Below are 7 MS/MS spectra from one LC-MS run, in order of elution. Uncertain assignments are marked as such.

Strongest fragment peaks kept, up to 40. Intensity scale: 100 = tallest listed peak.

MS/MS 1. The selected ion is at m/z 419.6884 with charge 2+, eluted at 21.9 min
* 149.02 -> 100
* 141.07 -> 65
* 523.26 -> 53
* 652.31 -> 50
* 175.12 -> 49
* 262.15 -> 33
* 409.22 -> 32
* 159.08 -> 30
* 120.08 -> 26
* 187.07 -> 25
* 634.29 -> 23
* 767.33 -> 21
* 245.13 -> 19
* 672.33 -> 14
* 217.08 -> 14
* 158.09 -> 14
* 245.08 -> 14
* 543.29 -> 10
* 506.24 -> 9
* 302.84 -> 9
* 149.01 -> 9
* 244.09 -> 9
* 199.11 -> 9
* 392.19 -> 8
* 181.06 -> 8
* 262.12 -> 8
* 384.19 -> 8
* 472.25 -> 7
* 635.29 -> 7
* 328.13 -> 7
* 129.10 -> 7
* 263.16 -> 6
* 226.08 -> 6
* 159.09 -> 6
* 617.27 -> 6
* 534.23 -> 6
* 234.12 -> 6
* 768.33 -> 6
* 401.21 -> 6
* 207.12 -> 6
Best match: ADENFSR
P(correct): 0.99
Also possible: none in contention
Peaks accounted for:
* 149.02 -> 100 unassigned
* 141.07 -> 65 unassigned
* 523.26 -> 53 y4
* 652.31 -> 50 y5
* 175.12 -> 49 y1
* 262.15 -> 33 y2
* 409.22 -> 32 y3
* 159.08 -> 30 a2
* 120.08 -> 26 immonium F
* 187.07 -> 25 b2
* 634.29 -> 23 y5-H2O
* 767.33 -> 21 y6
* 245.13 -> 19 y2-NH3
* 672.33 -> 14 unassigned
* 217.08 -> 14 int DE-CO
* 158.09 -> 14 y1-NH3
* 245.08 -> 14 int DE
* 543.29 -> 10 unassigned
* 506.24 -> 9 y4-NH3
* 302.84 -> 9 unassigned
* 149.01 -> 9 unassigned
* 244.09 -> 9 int EN
* 199.11 -> 9 unassigned
* 392.19 -> 8 y3-NH3
* 181.06 -> 8 unassigned
* 262.12 -> 8 unassigned
* 384.19 -> 8 unassigned
* 472.25 -> 7 unassigned
* 635.29 -> 7 unassigned
* 328.13 -> 7 unassigned
* 129.10 -> 7 unassigned
* 263.16 -> 6 unassigned
* 226.08 -> 6 int EN-H2O
* 159.09 -> 6 unassigned
* 617.27 -> 6 unassigned
* 534.23 -> 6 unassigned
* 234.12 -> 6 unassigned
* 768.33 -> 6 unassigned
* 401.21 -> 6 unassigned
* 207.12 -> 6 unassigned

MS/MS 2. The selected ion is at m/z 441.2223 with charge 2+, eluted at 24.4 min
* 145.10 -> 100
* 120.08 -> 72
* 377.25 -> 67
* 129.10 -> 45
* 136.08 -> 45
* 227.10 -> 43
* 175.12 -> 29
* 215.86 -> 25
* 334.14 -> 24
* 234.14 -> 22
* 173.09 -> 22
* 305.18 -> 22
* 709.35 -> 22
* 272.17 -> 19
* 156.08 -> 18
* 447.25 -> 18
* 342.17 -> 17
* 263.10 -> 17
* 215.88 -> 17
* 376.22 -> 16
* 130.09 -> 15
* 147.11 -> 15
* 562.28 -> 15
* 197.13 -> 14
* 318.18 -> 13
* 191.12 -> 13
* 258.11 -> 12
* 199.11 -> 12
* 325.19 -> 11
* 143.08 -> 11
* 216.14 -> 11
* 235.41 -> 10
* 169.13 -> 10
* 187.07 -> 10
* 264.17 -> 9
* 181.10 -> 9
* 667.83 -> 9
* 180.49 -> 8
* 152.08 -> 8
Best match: TAFDAAASK
P(correct): 0.99
Also possible: none in contention
Peaks accounted for:
* 145.10 -> 100 a2
* 120.08 -> 72 immonium F
* 377.25 -> 67 unassigned
* 129.10 -> 45 y1-H2O
* 136.08 -> 45 unassigned
* 227.10 -> 43 unassigned
* 175.12 -> 29 unassigned
* 215.86 -> 25 unassigned
* 334.14 -> 24 int AFD
* 234.14 -> 22 y2
* 173.09 -> 22 b2
* 305.18 -> 22 y3
* 709.35 -> 22 y7
* 272.17 -> 19 unassigned
* 156.08 -> 18 unassigned
* 447.25 -> 18 y5
* 342.17 -> 17 unassigned
* 263.10 -> 17 int FD
* 215.88 -> 17 unassigned
* 376.22 -> 16 y4
* 130.09 -> 15 y1-NH3
* 147.11 -> 15 y1
* 562.28 -> 15 y6
* 197.13 -> 14 unassigned
* 318.18 -> 13 unassigned
* 191.12 -> 13 unassigned
* 258.11 -> 12 int DAA
* 199.11 -> 12 unassigned
* 325.19 -> 11 unassigned
* 143.08 -> 11 int AA
* 216.14 -> 11 y2-H2O
* 235.41 -> 10 unassigned
* 169.13 -> 10 unassigned
* 187.07 -> 10 int DA
* 264.17 -> 9 unassigned
* 181.10 -> 9 unassigned
* 667.83 -> 9 unassigned
* 180.49 -> 8 unassigned
* 152.08 -> 8 unassigned

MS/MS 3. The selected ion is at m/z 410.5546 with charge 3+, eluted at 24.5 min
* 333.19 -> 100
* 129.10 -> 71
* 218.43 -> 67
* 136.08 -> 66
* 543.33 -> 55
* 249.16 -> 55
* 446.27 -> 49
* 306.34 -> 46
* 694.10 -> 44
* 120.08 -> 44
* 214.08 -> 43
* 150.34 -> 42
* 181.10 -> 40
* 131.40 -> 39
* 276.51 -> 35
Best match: VAKDSDAPIGTR
P(correct): 0.85
Also possible: another sequence or form - 0.15
Peaks accounted for:
* 333.19 -> 100 y3
* 129.10 -> 71 unassigned
* 218.43 -> 67 unassigned
* 136.08 -> 66 unassigned
* 543.33 -> 55 y5
* 249.16 -> 55 unassigned
* 446.27 -> 49 y4
* 306.34 -> 46 unassigned
* 694.10 -> 44 unassigned
* 120.08 -> 44 unassigned
* 214.08 -> 43 unassigned
* 150.34 -> 42 unassigned
* 181.10 -> 40 unassigned
* 131.40 -> 39 unassigned
* 276.51 -> 35 unassigned

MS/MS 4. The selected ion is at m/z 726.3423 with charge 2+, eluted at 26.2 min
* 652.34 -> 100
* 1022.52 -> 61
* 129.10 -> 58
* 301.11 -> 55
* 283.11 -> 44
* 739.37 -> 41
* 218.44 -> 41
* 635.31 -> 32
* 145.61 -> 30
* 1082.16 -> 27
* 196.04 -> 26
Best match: EGNEPSVSPPPARD
P(correct): 0.90
Also possible: none in contention
Peaks accounted for:
* 652.34 -> 100 y6
* 1022.52 -> 61 y10
* 129.10 -> 58 unassigned
* 301.11 -> 55 b3
* 283.11 -> 44 b3-H2O
* 739.37 -> 41 y7
* 218.44 -> 41 unassigned
* 635.31 -> 32 y6-NH3
* 145.61 -> 30 unassigned
* 1082.16 -> 27 unassigned
* 196.04 -> 26 unassigned

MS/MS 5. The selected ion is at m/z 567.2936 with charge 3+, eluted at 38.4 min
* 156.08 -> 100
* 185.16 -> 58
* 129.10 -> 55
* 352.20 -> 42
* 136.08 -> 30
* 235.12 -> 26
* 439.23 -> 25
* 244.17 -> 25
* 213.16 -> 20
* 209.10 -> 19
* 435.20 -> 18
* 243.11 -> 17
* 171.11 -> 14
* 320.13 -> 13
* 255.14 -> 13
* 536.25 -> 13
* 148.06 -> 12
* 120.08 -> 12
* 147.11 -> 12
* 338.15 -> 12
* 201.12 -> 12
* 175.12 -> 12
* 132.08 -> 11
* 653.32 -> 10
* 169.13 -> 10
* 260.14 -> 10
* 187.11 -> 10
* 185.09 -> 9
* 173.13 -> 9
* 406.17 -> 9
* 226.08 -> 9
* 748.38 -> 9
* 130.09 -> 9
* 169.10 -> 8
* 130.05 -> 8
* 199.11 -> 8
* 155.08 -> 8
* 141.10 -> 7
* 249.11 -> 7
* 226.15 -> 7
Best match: LVTPHAEPTTDVSPVH
P(correct): 0.90
Also possible: none in contention
Peaks accounted for:
* 156.08 -> 100 y1
* 185.16 -> 58 a2
* 129.10 -> 55 unassigned
* 352.20 -> 42 y3
* 136.08 -> 30 unassigned
* 235.12 -> 26 unassigned
* 439.23 -> 25 y4
* 244.17 -> 25 unassigned
* 213.16 -> 20 b2
* 209.10 -> 19 unassigned
* 435.20 -> 18 int PHAE
* 243.11 -> 17 unassigned
* 171.11 -> 14 unassigned
* 320.13 -> 13 int HAE-H2O
* 255.14 -> 13 y2
* 536.25 -> 13 unassigned
* 148.06 -> 12 unassigned
* 120.08 -> 12 unassigned
* 147.11 -> 12 unassigned
* 338.15 -> 12 int HAE
* 201.12 -> 12 unassigned
* 175.12 -> 12 unassigned
* 132.08 -> 11 unassigned
* 653.32 -> 10 y6
* 169.13 -> 10 unassigned
* 260.14 -> 10 unassigned
* 187.11 -> 10 unassigned
* 185.09 -> 9 unassigned
* 173.13 -> 9 unassigned
* 406.17 -> 9 unassigned
* 226.08 -> 9 unassigned
* 748.38 -> 9 unassigned
* 130.09 -> 9 unassigned
* 169.10 -> 8 unassigned
* 130.05 -> 8 unassigned
* 199.11 -> 8 unassigned
* 155.08 -> 8 unassigned
* 141.10 -> 7 unassigned
* 249.11 -> 7 unassigned
* 226.15 -> 7 unassigned

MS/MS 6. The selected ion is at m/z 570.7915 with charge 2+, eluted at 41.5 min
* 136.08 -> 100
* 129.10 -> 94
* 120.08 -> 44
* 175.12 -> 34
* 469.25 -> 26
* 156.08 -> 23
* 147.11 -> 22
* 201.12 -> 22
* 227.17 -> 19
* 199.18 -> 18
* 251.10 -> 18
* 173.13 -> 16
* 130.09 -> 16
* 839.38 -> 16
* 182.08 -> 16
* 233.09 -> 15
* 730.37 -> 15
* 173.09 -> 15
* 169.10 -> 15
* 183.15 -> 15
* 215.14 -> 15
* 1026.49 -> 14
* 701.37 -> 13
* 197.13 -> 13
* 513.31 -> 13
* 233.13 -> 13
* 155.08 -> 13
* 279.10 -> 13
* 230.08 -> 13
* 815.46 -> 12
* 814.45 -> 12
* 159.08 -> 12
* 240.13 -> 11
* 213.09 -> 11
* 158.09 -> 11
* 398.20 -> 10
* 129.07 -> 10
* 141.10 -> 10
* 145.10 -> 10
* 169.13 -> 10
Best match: YDLTITSAEK
P(correct): 0.45
Also possible: another sequence or form - 0.55
Peaks accounted for:
* 136.08 -> 100 immonium Y
* 129.10 -> 94 y1-H2O
* 120.08 -> 44 unassigned
* 175.12 -> 34 unassigned
* 469.25 -> 26 unassigned
* 156.08 -> 23 unassigned
* 147.11 -> 22 y1
* 201.12 -> 22 unassigned
* 227.17 -> 19 unassigned
* 199.18 -> 18 unassigned
* 251.10 -> 18 a2
* 173.13 -> 16 unassigned
* 130.09 -> 16 y1-NH3
* 839.38 -> 16 unassigned
* 182.08 -> 16 unassigned
* 233.09 -> 15 unassigned
* 730.37 -> 15 unassigned
* 173.09 -> 15 unassigned
* 169.10 -> 15 unassigned
* 183.15 -> 15 unassigned
* 215.14 -> 15 unassigned
* 1026.49 -> 14 unassigned
* 701.37 -> 13 unassigned
* 197.13 -> 13 unassigned
* 513.31 -> 13 unassigned
* 233.13 -> 13 unassigned
* 155.08 -> 13 unassigned
* 279.10 -> 13 b2
* 230.08 -> 13 unassigned
* 815.46 -> 12 unassigned
* 814.45 -> 12 unassigned
* 159.08 -> 12 unassigned
* 240.13 -> 11 unassigned
* 213.09 -> 11 unassigned
* 158.09 -> 11 unassigned
* 398.20 -> 10 unassigned
* 129.07 -> 10 unassigned
* 141.10 -> 10 unassigned
* 145.10 -> 10 unassigned
* 169.13 -> 10 unassigned

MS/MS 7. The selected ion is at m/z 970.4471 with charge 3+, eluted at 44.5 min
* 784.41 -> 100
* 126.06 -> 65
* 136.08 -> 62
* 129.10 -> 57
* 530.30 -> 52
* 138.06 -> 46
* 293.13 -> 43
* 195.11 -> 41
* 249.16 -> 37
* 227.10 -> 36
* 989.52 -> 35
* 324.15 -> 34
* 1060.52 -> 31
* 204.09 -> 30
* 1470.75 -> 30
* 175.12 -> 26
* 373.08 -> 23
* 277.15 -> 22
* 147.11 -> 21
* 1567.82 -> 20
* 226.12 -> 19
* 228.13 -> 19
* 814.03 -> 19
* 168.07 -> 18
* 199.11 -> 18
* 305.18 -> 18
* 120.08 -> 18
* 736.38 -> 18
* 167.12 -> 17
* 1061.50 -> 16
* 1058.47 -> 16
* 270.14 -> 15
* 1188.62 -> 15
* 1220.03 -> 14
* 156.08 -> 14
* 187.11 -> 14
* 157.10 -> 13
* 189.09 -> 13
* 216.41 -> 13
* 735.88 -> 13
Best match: IYPPPPEPAWDADREN[Deamidated]GNQGSSPGAGTK
P(correct): 0.45
Also possible: IYPPPPEPAWDADRENGN[Deamidated]QGSSPGAGTK - 0.10; another sequence or form - 0.45
Peaks accounted for for the first candidate:
* 784.41 -> 100 unassigned
* 126.06 -> 65 unassigned
* 136.08 -> 62 immonium Y
* 129.10 -> 57 y1-H2O
* 530.30 -> 52 y6
* 138.06 -> 46 unassigned
* 293.13 -> 43 unassigned
* 195.11 -> 41 unassigned
* 249.16 -> 37 a2
* 227.10 -> 36 unassigned
* 989.52 -> 35 unassigned
* 324.15 -> 34 int PPE
* 1060.52 -> 31 unassigned
* 204.09 -> 30 unassigned
* 1470.75 -> 30 unassigned
* 175.12 -> 26 unassigned
* 373.08 -> 23 unassigned
* 277.15 -> 22 b2
* 147.11 -> 21 y1
* 1567.82 -> 20 unassigned
* 226.12 -> 19 int PGA
* 228.13 -> 19 unassigned
* 814.03 -> 19 unassigned
* 168.07 -> 18 unassigned
* 199.11 -> 18 unassigned
* 305.18 -> 18 y3
* 120.08 -> 18 unassigned
* 736.38 -> 18 unassigned
* 167.12 -> 17 unassigned
* 1061.50 -> 16 unassigned
* 1058.47 -> 16 y21++
* 270.14 -> 15 unassigned
* 1188.62 -> 15 unassigned
* 1220.03 -> 14 y24++
* 156.08 -> 14 unassigned
* 187.11 -> 14 unassigned
* 157.10 -> 13 unassigned
* 189.09 -> 13 unassigned
* 216.41 -> 13 unassigned
* 735.88 -> 13 unassigned

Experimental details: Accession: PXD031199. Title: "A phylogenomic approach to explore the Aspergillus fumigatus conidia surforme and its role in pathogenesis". Sample conditions: material: conidial surface peptides (trypsin shaving); medium: potato dextrose agar. Digestion protease: trypsin. The mass spectrometer was Q Exactive HF.